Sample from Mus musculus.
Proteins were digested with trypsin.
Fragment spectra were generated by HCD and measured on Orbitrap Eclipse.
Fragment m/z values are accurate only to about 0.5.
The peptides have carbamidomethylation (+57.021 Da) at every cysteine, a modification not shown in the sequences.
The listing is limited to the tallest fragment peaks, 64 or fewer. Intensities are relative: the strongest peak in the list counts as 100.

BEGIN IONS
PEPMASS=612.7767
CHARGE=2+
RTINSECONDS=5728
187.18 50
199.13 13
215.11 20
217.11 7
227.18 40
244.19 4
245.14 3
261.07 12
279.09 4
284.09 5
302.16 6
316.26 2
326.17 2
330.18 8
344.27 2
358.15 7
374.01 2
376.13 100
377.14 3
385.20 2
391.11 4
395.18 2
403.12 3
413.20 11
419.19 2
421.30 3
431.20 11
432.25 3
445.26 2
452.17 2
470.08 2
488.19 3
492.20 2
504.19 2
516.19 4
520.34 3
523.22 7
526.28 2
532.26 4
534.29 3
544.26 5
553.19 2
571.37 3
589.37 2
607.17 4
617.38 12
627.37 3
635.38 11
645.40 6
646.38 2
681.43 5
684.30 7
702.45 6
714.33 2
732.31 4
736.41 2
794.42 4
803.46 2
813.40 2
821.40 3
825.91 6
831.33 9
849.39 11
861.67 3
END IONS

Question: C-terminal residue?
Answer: Methionine, i.e. M.

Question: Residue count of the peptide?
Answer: 11 amino acid residues.

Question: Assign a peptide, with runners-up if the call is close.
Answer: DVSELTGFPEM, 99%

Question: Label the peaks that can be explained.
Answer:
* 279.09 = y2
* 376.13 = y3
* 523.22 = y4
* 794.42 = y7
* 215.11 = b2
* 302.16 = b3
* 431.20 = b4
* 544.26 = b5
* 645.40 = b6
* 702.45 = b7
* 849.39 = b8
* 261.07 = y2-H2O
* 358.15 = y3-H2O
* 284.09 = b3-H2O
* 413.20 = b4-H2O
* 526.28 = b5-H2O
* 627.37 = b6-H2O
* 684.30 = b7-H2O
* 831.33 = b8-H2O
* 187.18 = a2
* 403.12 = a4
* 617.38 = a6
* 821.40 = a8
* 377.14 = y3+i
* 432.25 = b4+i
* 646.38 = b6+i

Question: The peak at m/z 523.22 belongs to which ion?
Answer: The signal at m/z 523.22 is annotated y4: the last 4 residues (FPEM), charge 1+.

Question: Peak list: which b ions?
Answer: b2, b3, b4, b5, b6, b7 and b8.

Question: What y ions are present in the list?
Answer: y2, y3, y4 and y7.

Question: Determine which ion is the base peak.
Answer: m/z 376.13 is due to y3, that is, the last 3 residues (PEM), charge 1+.